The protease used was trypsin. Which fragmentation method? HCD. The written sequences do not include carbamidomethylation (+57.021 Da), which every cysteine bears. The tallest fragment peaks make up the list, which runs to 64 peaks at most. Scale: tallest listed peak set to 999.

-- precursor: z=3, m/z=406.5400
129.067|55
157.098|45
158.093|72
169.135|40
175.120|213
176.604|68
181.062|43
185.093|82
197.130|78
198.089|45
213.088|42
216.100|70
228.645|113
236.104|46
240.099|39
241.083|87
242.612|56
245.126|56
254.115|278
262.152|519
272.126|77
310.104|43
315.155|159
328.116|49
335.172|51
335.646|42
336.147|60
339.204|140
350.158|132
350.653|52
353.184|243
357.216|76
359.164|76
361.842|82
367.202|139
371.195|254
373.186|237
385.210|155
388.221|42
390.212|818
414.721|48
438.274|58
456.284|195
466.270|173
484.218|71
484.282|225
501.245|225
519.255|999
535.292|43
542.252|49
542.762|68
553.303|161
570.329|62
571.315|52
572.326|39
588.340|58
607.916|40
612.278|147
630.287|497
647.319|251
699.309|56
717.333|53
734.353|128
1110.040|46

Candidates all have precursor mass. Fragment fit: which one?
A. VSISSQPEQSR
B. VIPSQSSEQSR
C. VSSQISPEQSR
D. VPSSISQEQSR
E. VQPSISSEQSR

Candidate D.

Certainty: 90%
Interpreted peaks: 157.098 -> PS-CO internal, 158.093 -> y1-NH3, 169.135 -> a2, 175.120 -> y1, 185.093 -> PS internal, 197.130 -> b2, 198.089 -> SQ-H2O internal, 216.100 -> SQ internal, 245.126 -> y2-NH3, 254.115 -> PSS-H2O internal, 262.152 -> y2, 272.126 -> PSS internal, 315.155 -> y5-H2O^2, 353.184 -> b4-H2O, 359.164 -> y6-NH3^2, 371.195 -> b4, 373.186 -> y3-NH3, 385.210 -> PSSI internal, 390.212 -> y3, 456.284 -> a5, 466.270 -> b5-H2O, 484.282 -> b5, 501.245 -> y4-H2O, 519.255 -> y4, 553.303 -> b6-H2O, 571.315 -> b6, 630.287 -> y5-NH3, 647.319 -> y5, 734.353 -> y6